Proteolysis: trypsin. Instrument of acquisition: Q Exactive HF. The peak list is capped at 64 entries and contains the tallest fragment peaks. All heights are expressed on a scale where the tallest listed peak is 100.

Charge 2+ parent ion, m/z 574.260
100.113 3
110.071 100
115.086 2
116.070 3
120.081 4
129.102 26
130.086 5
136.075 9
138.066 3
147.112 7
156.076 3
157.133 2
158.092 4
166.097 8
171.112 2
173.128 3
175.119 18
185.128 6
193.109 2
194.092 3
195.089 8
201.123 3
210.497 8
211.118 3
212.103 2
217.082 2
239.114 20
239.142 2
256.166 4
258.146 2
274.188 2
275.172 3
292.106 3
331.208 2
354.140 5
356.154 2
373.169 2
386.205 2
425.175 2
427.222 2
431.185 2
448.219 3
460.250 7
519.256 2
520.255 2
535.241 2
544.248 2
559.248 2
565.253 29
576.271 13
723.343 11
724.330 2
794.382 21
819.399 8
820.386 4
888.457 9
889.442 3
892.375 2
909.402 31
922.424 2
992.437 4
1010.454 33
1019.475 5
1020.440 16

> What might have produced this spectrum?
HTDAFGAGSER (confidence 99%)

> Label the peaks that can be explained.
m/z 175.12: y1
m/z 448.22: y4
m/z 519.26: y5
m/z 576.27: y6
m/z 723.34: y7
m/z 794.38: y8
m/z 909.40: y9
m/z 1010.45: y10
m/z 239.11: b2
m/z 354.14: b3
m/z 425.18: b4
m/z 158.09: y1-NH3
m/z 431.19: y4-NH3
m/z 559.25: y6-NH3
m/z 892.38: y9-NH3
m/z 992.44: y10-H2O
m/z 211.12: a2
m/z 565.25: parent-H2O^2+
m/z 217.08: internal TD
m/z 110.07: imm H
m/z 120.08: imm F